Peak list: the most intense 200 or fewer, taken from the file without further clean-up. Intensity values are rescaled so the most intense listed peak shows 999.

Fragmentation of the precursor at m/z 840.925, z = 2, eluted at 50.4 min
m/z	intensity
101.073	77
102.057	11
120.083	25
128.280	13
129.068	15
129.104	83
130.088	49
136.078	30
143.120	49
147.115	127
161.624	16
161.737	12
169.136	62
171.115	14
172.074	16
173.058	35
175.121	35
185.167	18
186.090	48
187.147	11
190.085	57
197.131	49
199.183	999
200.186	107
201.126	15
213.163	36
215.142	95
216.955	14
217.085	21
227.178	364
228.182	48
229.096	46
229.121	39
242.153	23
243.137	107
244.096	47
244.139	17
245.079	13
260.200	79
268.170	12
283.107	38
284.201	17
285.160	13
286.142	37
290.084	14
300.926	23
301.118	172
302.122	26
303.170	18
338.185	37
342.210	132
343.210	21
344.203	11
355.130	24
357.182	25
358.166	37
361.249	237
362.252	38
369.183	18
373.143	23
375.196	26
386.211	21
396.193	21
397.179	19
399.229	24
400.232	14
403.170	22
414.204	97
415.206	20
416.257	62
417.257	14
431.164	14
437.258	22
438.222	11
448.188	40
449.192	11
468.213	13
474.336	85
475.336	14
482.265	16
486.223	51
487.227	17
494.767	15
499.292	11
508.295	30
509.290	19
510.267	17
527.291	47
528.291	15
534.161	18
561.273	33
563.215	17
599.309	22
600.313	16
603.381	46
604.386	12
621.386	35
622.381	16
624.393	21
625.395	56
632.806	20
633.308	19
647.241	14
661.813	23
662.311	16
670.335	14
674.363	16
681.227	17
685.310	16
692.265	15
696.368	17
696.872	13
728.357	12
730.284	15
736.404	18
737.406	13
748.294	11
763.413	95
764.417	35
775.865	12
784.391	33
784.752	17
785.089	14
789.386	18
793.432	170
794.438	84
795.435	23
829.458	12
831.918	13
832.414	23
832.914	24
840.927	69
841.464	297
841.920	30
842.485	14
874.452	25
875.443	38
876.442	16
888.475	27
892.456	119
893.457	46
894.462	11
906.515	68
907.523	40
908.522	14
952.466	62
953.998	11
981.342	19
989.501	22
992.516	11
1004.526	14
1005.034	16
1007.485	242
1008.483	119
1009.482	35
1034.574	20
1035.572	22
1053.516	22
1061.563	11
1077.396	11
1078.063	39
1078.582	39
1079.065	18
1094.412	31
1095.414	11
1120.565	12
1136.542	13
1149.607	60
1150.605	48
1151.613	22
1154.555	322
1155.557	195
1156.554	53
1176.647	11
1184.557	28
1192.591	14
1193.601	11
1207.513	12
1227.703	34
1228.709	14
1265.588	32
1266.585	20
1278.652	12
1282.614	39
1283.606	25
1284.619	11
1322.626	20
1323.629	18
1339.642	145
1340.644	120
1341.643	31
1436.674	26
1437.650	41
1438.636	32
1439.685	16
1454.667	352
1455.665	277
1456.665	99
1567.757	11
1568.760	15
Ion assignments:
147.115,y1+ +K
260.200,y2+ +L
361.249,y3+ +T
474.336,y4+ +I
603.381,y5+ +E
763.413,y6+ +C(cam)
892.456,y7+ +E
1007.485,y8+ +D
1154.555,y9+ +F
1282.614,y10+ +Q
1339.642,y11+ +G
1454.667,y12+ +D
1567.757,y13+ +I
227.178,b2+ +II
342.210,b3+ +D
399.229,b4+ +G
527.291,b5+ +Q
674.363,b6+ +F
789.386,b7+ +D
1207.513,b10+ +EC(cam)E
129.104,y1-H2O+
130.088,y1-NH3+
874.452,y7-H2O+
438.222,y7-NH3++
1136.542,y9-H2O+
1265.588,y10-NH3+
632.806,y10-H2O++
661.813,y11-NH3++
1437.650,y12-NH3+
775.865,y13-NH3++
510.267,b5-NH3+
199.183,a2+
499.292,a5+
831.918,p-H2O++
832.414,p-NH3++
840.927,p++
173.058,internal DG
186.090,internal GQ
187.147,internal IT-CO
197.131,internal IT-H2O
201.126,internal ID-CO
215.142,internal IT
217.085,internal DE-CO
229.121,internal ID
243.137,internal EI
245.079,internal DE
286.142,internal IDG
290.084,internal EC(cam)
301.118,internal DGQ
403.170,internal C(cam)EI
414.204,internal IDGQ
448.188,internal DGQF
534.161,internal DEC(cam)E
101.073,Q immonium
102.057,E immonium
120.083,F immonium
200.186,a2+ M+1
228.182,b2+ M+1
244.139,internal EI M+1
302.122,internal DGQ M+1
343.210,b3+ M+1
362.252,y3+ M+1
400.232,b4+ M+1
415.206,internal IDGQ M+1
449.192,internal DGQF M+1
475.336,y4+ M+1
528.291,b5+ M+1
604.386,y5+ M+1
633.308,y10-H2O++ M+1
662.311,y11-NH3++ M+1
764.417,y6+ M+1
832.914,p-NH3++ M+1
893.457,y7+ M+1
894.462,y7+ M+2
1008.483,y8+ M+1
1009.482,y8+ M+2
1155.557,y9+ M+1
1156.554,y9+ M+2
1266.585,y10-NH3+ M+1
1340.644,y11+ M+1
1341.643,y11+ M+2
1455.665,y12+ M+1
1456.665,y12+ M+2
1568.760,y13+ M+1
Best candidate: IIDGQFDEC(cam)EITLK
Estimated probability: 99%
From protein: HDIG domain-containing protein (RAK27_04860, A0AAW9JTQ0)
Taxon: Carnobacterium maltaromaticum
Observed mass: 1679.835 Da
Stretches of unproven order: none

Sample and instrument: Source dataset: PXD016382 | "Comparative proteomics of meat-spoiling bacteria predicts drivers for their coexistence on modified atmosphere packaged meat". Recorded for this sample: material: bacterial cells; medium: meat simulation medium; time: exponential growth phase. The peptides result from digestion with trypsin. The instrument in this experiment was Q Exactive HF-X; ions were fragmented by HCD.